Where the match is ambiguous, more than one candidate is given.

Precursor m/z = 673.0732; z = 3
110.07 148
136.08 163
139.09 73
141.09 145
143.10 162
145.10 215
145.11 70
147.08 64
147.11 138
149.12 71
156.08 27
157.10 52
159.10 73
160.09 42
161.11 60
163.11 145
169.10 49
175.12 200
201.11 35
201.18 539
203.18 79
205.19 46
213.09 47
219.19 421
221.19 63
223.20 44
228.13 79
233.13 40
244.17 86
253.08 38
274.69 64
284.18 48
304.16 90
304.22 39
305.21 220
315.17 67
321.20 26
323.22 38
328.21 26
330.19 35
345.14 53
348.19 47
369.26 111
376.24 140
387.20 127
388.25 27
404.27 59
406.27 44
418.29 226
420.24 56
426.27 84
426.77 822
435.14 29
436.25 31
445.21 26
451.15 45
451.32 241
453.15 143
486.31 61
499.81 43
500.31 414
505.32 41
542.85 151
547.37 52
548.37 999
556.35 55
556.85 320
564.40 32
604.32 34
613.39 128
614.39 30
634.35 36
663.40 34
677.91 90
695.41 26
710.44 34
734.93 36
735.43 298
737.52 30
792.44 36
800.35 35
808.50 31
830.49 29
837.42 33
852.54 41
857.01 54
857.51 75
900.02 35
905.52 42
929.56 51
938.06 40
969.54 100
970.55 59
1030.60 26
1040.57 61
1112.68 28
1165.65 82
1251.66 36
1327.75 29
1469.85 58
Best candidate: (+304.21)-K(+304.21)DFILEDPK(+304.21) 99%
Monoisotopic mass: 2016.2024 Da | Error: -2.3 ppm | Explained intensity: 36% | Bonds covered: 8 of 8 | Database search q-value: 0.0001 | Source protein: Putative myosin heavy chain, non-muscle-like (C7M84_023302, A0A3R7MQU7) | Location: 18-26
Peak identities: y2^2 = 274.69; b1^2 = 369.26; b2^2 = 426.77; y1 = 451.32; b3^2 = 500.31; y2 = 548.37; b4^2 = 556.85; b5^2 = 613.39; y3 = 663.40; b6^2 = 677.91; b7^2 = 735.43; b1 = 737.52; y4 = 792.44; b2 = 852.54; y5 = 905.52; b4 = 1112.68; b7 = 1469.85

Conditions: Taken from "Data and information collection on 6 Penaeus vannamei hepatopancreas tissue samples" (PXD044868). The analysed material came from Penaeus vannamei. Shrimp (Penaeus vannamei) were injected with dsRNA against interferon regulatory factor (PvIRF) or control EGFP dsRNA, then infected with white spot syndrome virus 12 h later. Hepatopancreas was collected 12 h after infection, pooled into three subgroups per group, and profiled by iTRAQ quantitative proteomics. Conditions of this sample: material: hepatopancreas; treatment: white spot syndrome virus infection; time: 12 h post infection. Cleavage enzyme: trypsin. Instrument of acquisition: Q Exactive HF.